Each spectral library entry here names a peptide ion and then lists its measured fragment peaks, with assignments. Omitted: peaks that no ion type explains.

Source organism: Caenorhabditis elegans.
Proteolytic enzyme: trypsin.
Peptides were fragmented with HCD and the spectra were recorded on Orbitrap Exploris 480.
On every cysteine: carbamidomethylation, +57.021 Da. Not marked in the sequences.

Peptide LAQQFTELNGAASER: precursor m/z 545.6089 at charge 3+
120.080	24	imm F
129.065	7	int. GA
157.132	20	a_2
172.071	10	int. NG
175.118	29	y_1
185.127	20	b_2
200.102	9	int. AQ
213.086	6	int. TE-H2O
228.133	11	int. LN
231.097	11	int. TE
249.122	6	int. FT
257.123	14	int. QQ
304.160	5	y_2
313.186	11	b_3
328.161	9	int. AQQ
374.165	6	y_3-NH3
391.192	38	y_3
400.698	5	y_8-NH3(2+)
441.246	17	b_4
462.228	100	y_4
505.239	5	int. QQFT
515.250	6	y_5-H2O
533.262	26	y_5
588.313	14	b_5
590.286	87	y_6
671.347	11	b_6-H2O
686.320	5	y_7-H2O
687.303	38	y_7-NH3
704.329	86	y_7
799.400	7	y_8-H2O
800.391	36	b_7-H2O
817.406	15	y_8
818.406	26	b_7
929.433	9	y_9-NH3
946.465	6	y_9
Confidence: 99%

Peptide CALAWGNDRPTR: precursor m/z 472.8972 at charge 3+
133.042	29	a_1
157.132	21	int. AL-CO
159.091	17	imm W
175.118	32	y_1
185.128	14	int. AL
204.079	69	a_2
232.074	43	b_2
265.162	25	y_4(2+)
345.158	19	b_3
373.217	15	y_3
408.206	19	y_7(2+)
492.736	10	y_8-NH3(2+)
501.247	55	y_8(2+)
529.317	8	y_4
536.764	93	y_9(2+)
593.306	100	y_10(2+)
628.826	32	y_11(2+)
798.384	16	y_7-NH3
Confidence: 99%